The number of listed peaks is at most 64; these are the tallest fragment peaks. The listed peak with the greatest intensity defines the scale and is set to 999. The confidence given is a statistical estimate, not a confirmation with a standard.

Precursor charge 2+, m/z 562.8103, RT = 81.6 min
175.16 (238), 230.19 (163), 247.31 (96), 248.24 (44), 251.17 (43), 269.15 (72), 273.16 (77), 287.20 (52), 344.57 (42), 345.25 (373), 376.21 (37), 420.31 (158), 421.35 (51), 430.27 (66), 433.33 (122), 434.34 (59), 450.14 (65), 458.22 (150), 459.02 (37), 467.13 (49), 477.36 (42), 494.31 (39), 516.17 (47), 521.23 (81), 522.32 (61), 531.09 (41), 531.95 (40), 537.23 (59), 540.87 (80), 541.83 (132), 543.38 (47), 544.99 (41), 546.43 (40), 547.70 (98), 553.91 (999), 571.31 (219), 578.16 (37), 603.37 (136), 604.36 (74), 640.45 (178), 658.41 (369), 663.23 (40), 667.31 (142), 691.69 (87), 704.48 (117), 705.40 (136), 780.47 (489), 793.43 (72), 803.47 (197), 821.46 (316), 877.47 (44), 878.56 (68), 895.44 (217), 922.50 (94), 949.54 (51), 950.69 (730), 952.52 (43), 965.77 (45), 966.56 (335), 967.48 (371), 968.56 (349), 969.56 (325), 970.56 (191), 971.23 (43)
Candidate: [+229.1629]-DLLSYER - very high
PTMs: a TMT 6/10/11-plex tag on the N-terminus
Monoisotopic mass: 1123.6076 Da
Precursor mass error: -1.4 ppm
Cleavages seen: 6 of 6
From protein: RhoGEF domain (PAPYR_6273, A0ABQ8UHZ3)
Order taken from the database: none
Assigned peaks: {"y1": 175.16, "y3": 467.13, "y5": 667.31, "y6": 780.47, "b1": 345.25, "b2": 458.22, "b3": 571.31, "b4": 658.41, "b5": 821.46, "b6": 950.69, "y2-NH3": 287.20, "y3-NH3": 450.14, "y4-NH3": 537.23, "b4-H2O": 640.45, "b5-H2O": 803.47, "a2": 430.27, "a3": 543.38, "a5": 793.43, "a6": 922.50, "parent-H2O++": 553.91}

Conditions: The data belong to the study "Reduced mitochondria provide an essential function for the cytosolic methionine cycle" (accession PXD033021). Sample source (organism): Paratrimastix pyriformis. Sample details: material: cells; tmt channels: differential centrifugation subcellular fractions (LOPIT). The protease here was trypsin. Acquired on Orbitrap Fusion with CID. Fragment masses are of low resolution, good to about 0.5 m/z.